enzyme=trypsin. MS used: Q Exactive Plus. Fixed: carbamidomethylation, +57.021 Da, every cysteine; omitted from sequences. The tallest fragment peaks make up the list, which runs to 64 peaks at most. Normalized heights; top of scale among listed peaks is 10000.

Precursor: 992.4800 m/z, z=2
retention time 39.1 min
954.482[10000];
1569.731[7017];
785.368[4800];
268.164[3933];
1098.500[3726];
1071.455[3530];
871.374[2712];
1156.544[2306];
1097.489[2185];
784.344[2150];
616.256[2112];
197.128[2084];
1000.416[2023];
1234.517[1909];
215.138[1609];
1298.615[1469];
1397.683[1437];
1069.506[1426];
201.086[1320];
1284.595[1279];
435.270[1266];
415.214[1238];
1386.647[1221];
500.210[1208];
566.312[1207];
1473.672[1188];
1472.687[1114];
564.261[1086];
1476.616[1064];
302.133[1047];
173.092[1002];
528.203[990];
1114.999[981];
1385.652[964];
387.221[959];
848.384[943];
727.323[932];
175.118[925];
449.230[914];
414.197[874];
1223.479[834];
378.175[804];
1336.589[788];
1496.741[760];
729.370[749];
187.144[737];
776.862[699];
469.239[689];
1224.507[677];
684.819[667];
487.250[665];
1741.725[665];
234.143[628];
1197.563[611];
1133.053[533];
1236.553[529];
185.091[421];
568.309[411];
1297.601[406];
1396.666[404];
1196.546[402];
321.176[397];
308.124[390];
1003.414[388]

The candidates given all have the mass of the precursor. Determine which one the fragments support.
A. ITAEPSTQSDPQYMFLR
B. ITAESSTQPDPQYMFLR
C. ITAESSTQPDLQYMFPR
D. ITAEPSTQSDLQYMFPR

ITAEPSTQSDPQYMFLR, option A.

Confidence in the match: very strong
Labelled peaks: {"y7+": 954.48, "y13+": 1569.73, "y13++": 785.37, "b3-H2O+": 268.16, "y9+": 1156.54, "internal PSTQSD": 616.26, "b2-H2O+": 197.13, "b2+": 215.14, "y8+": 1069.51, "internal AE": 201.09, "y10+": 1284.60, "y3+": 435.27, "b4+": 415.21, "y11+ iso1": 1386.65, "y4+": 566.31, "y12+": 1472.69, "internal TAE": 302.13, "internal TA": 173.09, "y11+": 1385.65, "a4+": 387.22, "y1+": 175.12, "internal PSTQ": 414.20, "y5+": 729.37, "a2+": 187.14, "y13-NH3++": 776.86, "y11-NH3++": 684.82, "internal PS": 185.09}